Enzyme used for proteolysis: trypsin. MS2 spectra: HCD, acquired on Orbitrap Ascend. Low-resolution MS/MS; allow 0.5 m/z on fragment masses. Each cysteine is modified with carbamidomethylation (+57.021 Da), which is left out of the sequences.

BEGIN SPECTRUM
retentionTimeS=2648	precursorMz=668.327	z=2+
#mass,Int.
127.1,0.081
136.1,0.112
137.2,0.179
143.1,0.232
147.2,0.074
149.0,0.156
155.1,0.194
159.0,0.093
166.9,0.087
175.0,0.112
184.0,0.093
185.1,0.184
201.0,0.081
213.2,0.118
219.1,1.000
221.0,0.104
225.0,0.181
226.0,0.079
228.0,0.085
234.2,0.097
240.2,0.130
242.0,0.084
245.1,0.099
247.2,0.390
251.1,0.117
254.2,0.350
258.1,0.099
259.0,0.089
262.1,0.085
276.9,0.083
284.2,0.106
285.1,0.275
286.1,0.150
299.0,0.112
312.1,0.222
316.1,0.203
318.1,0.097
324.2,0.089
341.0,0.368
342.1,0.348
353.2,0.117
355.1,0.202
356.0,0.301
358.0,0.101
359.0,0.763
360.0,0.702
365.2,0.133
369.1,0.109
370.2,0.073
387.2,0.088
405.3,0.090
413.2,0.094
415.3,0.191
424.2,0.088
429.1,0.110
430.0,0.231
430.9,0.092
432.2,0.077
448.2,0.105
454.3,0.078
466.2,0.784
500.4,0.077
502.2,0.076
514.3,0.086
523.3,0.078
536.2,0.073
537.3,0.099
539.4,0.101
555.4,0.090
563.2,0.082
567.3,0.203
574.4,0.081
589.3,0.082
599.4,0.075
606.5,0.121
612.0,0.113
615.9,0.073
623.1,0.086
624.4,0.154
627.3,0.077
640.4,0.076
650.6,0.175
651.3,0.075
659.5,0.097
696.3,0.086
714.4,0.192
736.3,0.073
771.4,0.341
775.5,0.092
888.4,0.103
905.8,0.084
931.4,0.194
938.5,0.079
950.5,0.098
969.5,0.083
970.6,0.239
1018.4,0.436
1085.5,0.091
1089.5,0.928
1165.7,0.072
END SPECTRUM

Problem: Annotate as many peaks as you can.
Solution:
y1: 155.1
a2: 219.1
b2: 247.2
y2: 254.2
b3: 318.1
y3: 369.1
b4-H2O: 387.2
b4: 405.3
y4-H2O: 448.2
y4: 466.2
y10-H2O++: 536.2
a5: 537.3
y5: 567.3
precursor-H2O++: 659.5
y6-H2O: 696.3
y6: 714.4
y7: 771.4
y8: 931.4
y9: 1018.4
y10: 1089.5

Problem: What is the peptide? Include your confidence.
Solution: FVASCGFTPDVK(+8) (prob. 99%)